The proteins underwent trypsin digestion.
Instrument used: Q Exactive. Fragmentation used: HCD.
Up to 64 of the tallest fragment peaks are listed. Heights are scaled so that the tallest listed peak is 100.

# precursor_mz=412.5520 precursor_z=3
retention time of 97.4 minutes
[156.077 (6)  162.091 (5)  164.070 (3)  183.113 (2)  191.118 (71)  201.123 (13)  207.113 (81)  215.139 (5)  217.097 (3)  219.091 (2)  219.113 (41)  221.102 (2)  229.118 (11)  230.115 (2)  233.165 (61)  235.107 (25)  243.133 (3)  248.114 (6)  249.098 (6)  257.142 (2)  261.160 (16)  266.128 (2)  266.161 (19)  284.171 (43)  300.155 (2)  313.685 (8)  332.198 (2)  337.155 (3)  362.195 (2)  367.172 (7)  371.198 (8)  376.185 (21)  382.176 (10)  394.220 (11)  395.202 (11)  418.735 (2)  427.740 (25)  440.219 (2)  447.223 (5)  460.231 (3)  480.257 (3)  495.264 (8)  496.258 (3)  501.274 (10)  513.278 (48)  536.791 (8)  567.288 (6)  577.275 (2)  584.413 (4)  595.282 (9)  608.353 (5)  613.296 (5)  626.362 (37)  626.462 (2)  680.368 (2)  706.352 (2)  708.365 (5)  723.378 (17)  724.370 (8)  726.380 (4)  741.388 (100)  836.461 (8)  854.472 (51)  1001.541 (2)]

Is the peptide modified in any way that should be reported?
Negative.

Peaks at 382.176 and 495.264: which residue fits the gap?
The gap is 113.088, which matches leucine or isoleucine (L/I), residue mass 113.084.

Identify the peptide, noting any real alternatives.
YAFLDLTQHK, probability 99%

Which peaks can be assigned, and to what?
284.171 (y2+) | 513.278 (y4+) | 257.142 (y4++) | 626.362 (y5+) | 313.685 (y5++) | 741.388 (y6+) | 371.198 (y6++) | 854.472 (y7+) | 427.740 (y7++) | 1001.541 (y8+) | 501.274 (y8++) | 536.791 (y9++) | 235.107 (b2+) | 382.176 (b3+) | 495.264 (b4+) | 723.378 (b6+) | 266.161 (y2-H2O+) | 394.220 (y3-H2O+) | 395.202 (y3-NH3+) | 608.353 (y5-H2O+) | 362.195 (y6-H2O++) | 836.461 (y7-H2O+) | 418.735 (y7-H2O++) | 217.097 (b2-H2O+) | 207.113 (a2+) | 191.118 (int. AF-CO) | 201.123 (int. LD-CO) | 215.139 (int. LT) | 219.113 (int. AF) | 229.118 (int. LD) | 230.115 (int. TQ) | 233.165 (int. FL-CO) | 261.160 (int. FL) | 332.198 (int. AFL) | 367.172 (int. TQH) | 376.185 (int. FLD) | 447.223 (int. AFLD) | 480.257 (int. LTQH)

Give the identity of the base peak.
The ion y6+ accounts for m/z 741.388: the last 6 residues (DLTQHK), charge 1+.

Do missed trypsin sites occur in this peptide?
It has none.

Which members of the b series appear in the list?
b2, b3, b4 and b6.